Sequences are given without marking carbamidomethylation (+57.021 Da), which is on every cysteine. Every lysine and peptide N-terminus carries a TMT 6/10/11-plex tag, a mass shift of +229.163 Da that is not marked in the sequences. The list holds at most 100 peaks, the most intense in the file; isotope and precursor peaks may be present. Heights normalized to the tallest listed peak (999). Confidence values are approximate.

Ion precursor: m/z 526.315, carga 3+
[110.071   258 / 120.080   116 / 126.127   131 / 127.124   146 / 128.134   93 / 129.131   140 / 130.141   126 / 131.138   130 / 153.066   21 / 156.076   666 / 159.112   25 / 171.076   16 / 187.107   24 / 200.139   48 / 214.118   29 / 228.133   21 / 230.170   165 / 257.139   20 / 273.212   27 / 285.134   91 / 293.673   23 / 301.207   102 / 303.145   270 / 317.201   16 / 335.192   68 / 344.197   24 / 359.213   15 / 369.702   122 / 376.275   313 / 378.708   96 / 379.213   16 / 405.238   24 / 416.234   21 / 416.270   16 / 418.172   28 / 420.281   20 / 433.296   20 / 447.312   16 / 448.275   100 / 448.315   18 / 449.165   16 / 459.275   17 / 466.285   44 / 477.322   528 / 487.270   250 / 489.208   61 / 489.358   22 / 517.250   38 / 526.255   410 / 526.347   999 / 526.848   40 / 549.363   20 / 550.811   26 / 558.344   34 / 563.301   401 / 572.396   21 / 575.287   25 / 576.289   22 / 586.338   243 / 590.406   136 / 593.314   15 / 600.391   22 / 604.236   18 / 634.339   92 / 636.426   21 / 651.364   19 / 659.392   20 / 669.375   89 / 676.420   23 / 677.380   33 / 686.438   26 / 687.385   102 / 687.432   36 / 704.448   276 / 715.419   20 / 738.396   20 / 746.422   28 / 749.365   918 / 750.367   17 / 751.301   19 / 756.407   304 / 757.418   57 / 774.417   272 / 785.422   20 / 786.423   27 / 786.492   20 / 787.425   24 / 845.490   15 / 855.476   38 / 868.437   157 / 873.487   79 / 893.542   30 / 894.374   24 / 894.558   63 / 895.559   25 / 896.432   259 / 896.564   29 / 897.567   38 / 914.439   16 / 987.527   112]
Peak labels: 376.275 y1 +K; 477.322 y2 +T; 590.406 y3 +L; 704.448 y4 +N; 359.213 b1 +E; 416.234 b2 +G; 487.270 b3 +A; 586.338 b4 +V; 687.385 b5 +T; 774.417 b6 +S; 873.487 b7 +V; 987.527 b8 +N; 572.396 y3-18; 686.438 y4-18; 786.492 y5-17; 669.375 b5-18; 756.407 b6-18; 855.476 b7-18; 459.275 a3; 558.344 a4; 659.392 a5; 746.422 a6; 845.490 a7; 228.133 internal-GAV; 230.170 intact tag; 126.127 reporter ion; 127.124 reporter ion; 128.134 reporter ion; 129.131 reporter ion; 130.141 reporter ion; 131.138 reporter ion
Leading candidate: EGAVTSVNLTK
ID confidence: near certain, 99%
Modifications: only the fixed ones; Theoretical neutral mass: 1575.9238 Da; Intensity explained: 38%; Bond coverage: 10 of 10; Protein: N-acyl-aliphatic-L-amino acid amidohydrolase (GFUS, A0ABI8A0W7); Order taken from the database: none

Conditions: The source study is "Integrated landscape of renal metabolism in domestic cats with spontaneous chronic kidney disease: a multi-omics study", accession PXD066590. The analysed material came from Felis catus. Sample conditions: material: kidney cortex. The protease used was trypsin. The instrument was Orbitrap Fusion Lumos.